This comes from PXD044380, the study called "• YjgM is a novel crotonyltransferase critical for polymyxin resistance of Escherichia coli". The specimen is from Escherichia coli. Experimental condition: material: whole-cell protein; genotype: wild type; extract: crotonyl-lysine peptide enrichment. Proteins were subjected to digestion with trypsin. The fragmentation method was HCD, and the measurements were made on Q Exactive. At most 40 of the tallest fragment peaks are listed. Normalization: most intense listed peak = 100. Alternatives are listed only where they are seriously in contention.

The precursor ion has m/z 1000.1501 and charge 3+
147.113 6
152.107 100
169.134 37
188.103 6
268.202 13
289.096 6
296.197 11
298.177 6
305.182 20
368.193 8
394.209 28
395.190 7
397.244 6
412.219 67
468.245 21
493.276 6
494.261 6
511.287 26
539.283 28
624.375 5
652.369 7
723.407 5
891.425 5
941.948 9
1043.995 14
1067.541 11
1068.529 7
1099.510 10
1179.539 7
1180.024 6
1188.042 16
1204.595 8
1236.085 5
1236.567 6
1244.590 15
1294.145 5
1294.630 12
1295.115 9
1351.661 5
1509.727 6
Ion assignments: [(147.113, "y1 +K"), (305.182, "y3 +GT"), (468.245, "y4 +Y"), (539.283, "y5 +A"), (652.369, "y6 +I"), (723.407, "y7 +A"), (1067.541, "y10 +SEQ"), (1204.595, "y11 +H"), (1351.661, "y12 +F"), (1509.727, "y14 +GT"), (891.425, "y17++ +GSQ"), (941.948, "y18++ +T"), (1043.995, "y20++ +GF"), (1188.042, "y22++ +C[Carbamidomethyl]Q"), (1244.590, "y23++ +I"), (412.219, "b3 +NTK[Crotonyl]"), (511.287, "b4 +V"), (624.375, "b5 +I"), (1179.539, "y22-NH3++"), (394.209, "b3-H2O"), (395.190, "b3-NH3"), (493.276, "b4-H2O"), (494.261, "b4-NH3"), (188.103, "a2"), (268.202, "internal-K[Crotonyl]V-CO"), (289.096, "internal-C[Carbamidomethyl]Q"), (296.197, "internal-K[Crotonyl]V"), (298.177, "internal-TK[Crotonyl]"), (397.244, "internal-TK[Crotonyl]V")]
Ranking:
1) NTK[Crotonyl]VIC[Carbamidomethyl]QGFTGSQGTFHSEQAIAYGTK 99%
Modified residues: crotonylation on K3 and carbamidomethylation on C6 | Monoisotopic mass: 2997.4291 Da | Precursor error: -0.2 ppm | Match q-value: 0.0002 | Observed mass: 2997.428 Da